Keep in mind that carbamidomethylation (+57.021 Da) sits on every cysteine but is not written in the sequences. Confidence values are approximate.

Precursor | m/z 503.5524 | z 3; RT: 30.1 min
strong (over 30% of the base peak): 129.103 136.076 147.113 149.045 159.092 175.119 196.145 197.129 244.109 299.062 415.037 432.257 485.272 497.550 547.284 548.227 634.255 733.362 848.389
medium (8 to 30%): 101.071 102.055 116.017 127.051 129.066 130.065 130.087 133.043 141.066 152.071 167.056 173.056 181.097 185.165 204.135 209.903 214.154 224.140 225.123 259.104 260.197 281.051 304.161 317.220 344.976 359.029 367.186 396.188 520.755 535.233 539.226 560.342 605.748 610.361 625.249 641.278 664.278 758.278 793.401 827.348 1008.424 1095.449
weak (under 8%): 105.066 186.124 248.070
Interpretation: QLGDSCDWDKER
Confidence in the match: 99%
Modified residues: only the fixed ones
Chemical formula: C61H93N19O24S
Theoretical neutral mass: 1507.6362 Da
Mass error: -0.5 ppm
Backbone bonds with an ion: 10 of 11
Protein: Valine--tRNA ligase (valS, Q180A1)
Location: 136-147
Species: Clostridioides difficile
Order taken from the database: Q1-L2
Peaks accounted for: 101.071 (a1); 102.055 (E immonium); 133.043 (C(cam) immonium); 159.092 (W immonium); 175.119 (y1); 214.154 (a2); 224.140 (b2-H2O); 225.123 (b2-NH3); 304.161 (y2); 367.186 (y5^2); 396.188 (b4-H2O); 432.257 (y3); 497.550 (precursor-H2O^3); 539.226 (y8-H2O^2); 547.284 (y4); 548.227 (y8^2); 605.748 (y9^2); 625.249 (y10-H2O^2); 634.255 (y10^2); 733.362 (y5); 758.278 (b7-H2O); 848.389 (y6); 1008.424 (y7); 1095.449 (y8)

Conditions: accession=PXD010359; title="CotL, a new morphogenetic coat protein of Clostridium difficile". The sample derives from Clostridioides difficile 630. Experimental condition: strain: 630; material: spores; extract: total spore proteins, urea 8 M. The protease used was trypsin. MS2 spectra: HCD, acquired on Q Exactive HF.